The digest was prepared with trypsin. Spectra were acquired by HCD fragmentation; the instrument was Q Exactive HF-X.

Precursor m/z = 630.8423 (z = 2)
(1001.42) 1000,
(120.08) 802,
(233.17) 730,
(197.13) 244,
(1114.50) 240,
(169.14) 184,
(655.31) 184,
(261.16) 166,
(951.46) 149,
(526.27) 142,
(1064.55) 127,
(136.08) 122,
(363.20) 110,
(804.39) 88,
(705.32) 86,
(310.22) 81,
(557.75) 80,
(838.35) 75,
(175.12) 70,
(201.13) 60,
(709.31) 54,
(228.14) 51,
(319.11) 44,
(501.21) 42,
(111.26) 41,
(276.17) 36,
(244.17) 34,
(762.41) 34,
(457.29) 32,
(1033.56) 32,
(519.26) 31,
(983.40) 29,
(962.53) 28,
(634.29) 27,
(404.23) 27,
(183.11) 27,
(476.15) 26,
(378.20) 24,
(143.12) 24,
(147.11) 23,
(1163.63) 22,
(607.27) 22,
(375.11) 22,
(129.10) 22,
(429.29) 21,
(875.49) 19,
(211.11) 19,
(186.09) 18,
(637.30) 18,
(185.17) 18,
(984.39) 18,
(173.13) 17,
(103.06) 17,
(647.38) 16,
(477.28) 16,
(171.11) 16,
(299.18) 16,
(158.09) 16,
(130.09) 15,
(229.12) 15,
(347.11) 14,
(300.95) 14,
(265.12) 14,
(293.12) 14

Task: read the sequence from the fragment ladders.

Precursor neutral mass is 1259.670 Da (m/z 630.8423, charge state 2+).

y ions in order from the C-terminus, measured from water plus a proton (19.018):
y1 175.12: +156.10 = R
y3 404.23: +229.11 = a mass that would fit Q + T
y4 519.26: +115.03 = D
y5 634.29: +115.03 = D
y6 705.32: +71.03 = A
y7 804.39: +99.07 = V
y8 951.46: +147.07 = F
y9 1064.55: +113.09 = L/I
y10 1163.63: +99.08 = V
Taking the last y ion from MH+ leaves 97.05 = P

b ions: N-terminus first, starting mass one proton (1.007):
b2 197.13: +196.12 = a mass that would fit P + V
b3 310.22: +113.09 = L/I
b4 457.29: +147.07 = F

Sequence with mass gaps: PVLFVADD<229.11>R. Read L as L or I.

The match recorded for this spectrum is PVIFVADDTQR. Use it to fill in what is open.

229.11 Da is TQ, whose residues add up to 229.106.
Whole peptide: calculated 1259.651 Da, measured 1259.670.

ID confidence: very high, 99%
Peak identities: imm F 120.08; b2 197.13; a2 169.14; y8 951.46; y9 1064.55; y7 804.39; y6 705.32; b3 310.22; y1 175.12; b4 457.29; y4 519.26; y5 634.29; y3 404.23; y10 1163.63; a4 429.29; y1-NH3 158.09